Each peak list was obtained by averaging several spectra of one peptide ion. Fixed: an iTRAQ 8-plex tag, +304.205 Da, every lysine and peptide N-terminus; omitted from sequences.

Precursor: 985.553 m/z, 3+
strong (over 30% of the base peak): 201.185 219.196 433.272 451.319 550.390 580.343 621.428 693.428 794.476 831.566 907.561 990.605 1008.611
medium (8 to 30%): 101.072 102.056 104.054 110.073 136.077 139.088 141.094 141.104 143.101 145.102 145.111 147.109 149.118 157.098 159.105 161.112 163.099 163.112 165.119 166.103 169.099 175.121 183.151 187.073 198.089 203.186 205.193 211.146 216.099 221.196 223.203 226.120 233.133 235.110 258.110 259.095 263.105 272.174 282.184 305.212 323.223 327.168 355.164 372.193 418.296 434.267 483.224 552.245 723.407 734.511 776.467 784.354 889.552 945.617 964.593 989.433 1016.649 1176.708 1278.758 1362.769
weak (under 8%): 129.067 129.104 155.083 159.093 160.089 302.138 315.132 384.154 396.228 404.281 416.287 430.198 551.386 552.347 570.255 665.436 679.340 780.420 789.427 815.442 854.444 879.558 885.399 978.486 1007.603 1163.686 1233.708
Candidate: QFLTLTPAGEQSVDFANPLAVK
Confidence: very high
Formula: C121[13C]14H216N32[15N]2O39
Monoisotopic mass: 2953.6374 Da
Intensity explained: 60%
Bond coverage: 15 of 21
Organism: Escherichia coli
Fragment assignments: 101.072 [imm(Q)], 102.056 [imm(E)], 129.067 [internal AG], 141.104 [internal PA-28], 169.099 [internal PA], 183.151 [internal PL-28], 187.073 [internal GE], 198.089 [internal QS-18], 211.146 [internal PL], 216.099 [internal QS], 226.120 [internal PAG], 235.110 [internal DF-28], 258.110 [internal EQ], 263.105 [internal DF], 282.184 [internal PLA], 302.138 [internal SVD], 305.212 [intact tag], 315.132 [internal GEQ], 327.168 [internal TPAG], 355.164 [internal PAGE], 396.228 [internal ANPL], 416.287 [y5^2], 430.198 [internal QSVD], 433.272 [b1], 451.319 [y1], 483.224 [internal PAGEQ], 550.390 [y2], 551.386 [y2+i], 552.347 [a2], 570.255 [internal PAGEQS], 580.343 [b2], 621.428 [y3], 665.436 [a3], 693.428 [b3], 734.511 [y4], 776.467 [b4-18], 794.476 [b4], 831.566 [y5], 879.558 [a5], 889.552 [b5-18], 907.561 [b5], 945.617 [y6], 990.605 [b6-18], 1008.611 [b6], 1016.649 [y7], 1176.708 [b8], 1362.769 [b10]

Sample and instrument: Organism of origin: Escherichia coli. Ion dissociation was performed by HCD.